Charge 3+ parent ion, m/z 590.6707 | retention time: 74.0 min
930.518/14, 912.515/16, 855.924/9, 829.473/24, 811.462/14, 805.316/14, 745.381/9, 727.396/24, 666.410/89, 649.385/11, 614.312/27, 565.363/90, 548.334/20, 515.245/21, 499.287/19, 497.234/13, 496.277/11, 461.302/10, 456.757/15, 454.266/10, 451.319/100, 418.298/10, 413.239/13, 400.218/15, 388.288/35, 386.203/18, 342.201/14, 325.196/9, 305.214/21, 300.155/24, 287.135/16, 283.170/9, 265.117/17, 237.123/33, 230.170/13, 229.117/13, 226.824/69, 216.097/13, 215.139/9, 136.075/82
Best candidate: VSQALDILTYTNK[+304.2071] (confidence 99%)
Modified residues: a TMTpro tag on K13
Molecular formula: C73[13C]7H133N17[15N]2O25
Precursor error: +0.4 ppm
Share of listed intensity explained: 76%
Cleavages seen: 9 of 12
Measured neutral mass: 1768.990 Da
Stretches of unproven order: V1-A4
Annotation:
136.075,Y immonium
215.139,int LT
216.097,int SQ
229.117,int LD
237.123,int TY-CO
265.117,int TY
287.135,int SQA
300.155,int ALD
305.214,tag ion
325.196,y3-NH3++
342.201,int LDI
386.203,b4
400.218,int SQAL
413.239,int ALDI
451.319,y1
456.757,y5-H2O++
499.287,b5
548.334,y2-NH3
565.363,y2
614.312,b6
649.385,y3-NH3
666.410,y3
727.396,b7
811.462,y4-H2O
829.473,y4
912.515,y5-H2O
930.518,y5

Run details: Digested with trypsin. Tandem mass spectra were obtained on Orbitrap Fusion Lumos.